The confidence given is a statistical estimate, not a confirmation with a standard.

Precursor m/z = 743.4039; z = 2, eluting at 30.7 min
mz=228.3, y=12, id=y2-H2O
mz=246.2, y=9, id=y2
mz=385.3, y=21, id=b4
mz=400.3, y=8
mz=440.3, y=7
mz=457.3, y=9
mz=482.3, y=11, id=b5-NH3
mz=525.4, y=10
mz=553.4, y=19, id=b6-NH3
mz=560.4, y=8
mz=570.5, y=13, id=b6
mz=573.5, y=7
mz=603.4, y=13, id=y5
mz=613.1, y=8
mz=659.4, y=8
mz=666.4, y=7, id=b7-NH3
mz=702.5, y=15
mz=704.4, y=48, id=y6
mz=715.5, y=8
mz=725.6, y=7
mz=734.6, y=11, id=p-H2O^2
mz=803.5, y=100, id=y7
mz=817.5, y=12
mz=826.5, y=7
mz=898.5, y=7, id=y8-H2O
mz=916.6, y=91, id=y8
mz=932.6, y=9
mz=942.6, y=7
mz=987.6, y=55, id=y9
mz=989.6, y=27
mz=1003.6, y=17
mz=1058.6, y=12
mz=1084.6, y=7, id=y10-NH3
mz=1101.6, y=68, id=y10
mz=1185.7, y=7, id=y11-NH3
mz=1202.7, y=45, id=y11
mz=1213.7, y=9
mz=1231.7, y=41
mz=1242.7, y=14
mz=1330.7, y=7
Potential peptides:
- LGITNAIVTNQDAR (99%)
Molecular formula: C62H108N20O22; Theoretical neutral mass: 1484.7947 Da; Bonds covered: 8 of 13; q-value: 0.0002; Precursor neutral mass: 1484.793 Da; Residues whose order the peaks leave open: L1-I3, N10-D12, A13-R14

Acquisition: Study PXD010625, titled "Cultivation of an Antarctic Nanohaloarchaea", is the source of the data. Recorded for this sample: run type: fraction series; organism: Candidatus Nanohaloarchaeum antarcticus with Halorubrum lacusprofundi (enrichment co-culture); material: cells (whole cell protein extract); extract: SDS-PAGE gel slice, in-gel trypsin digest; fraction: gel slice below 52 kDa. Protease used: trypsin. Note that the instrument was Orbitrap Fusion Lumos. Low-resolution MS/MS; allow 0.5 m/z on fragment masses.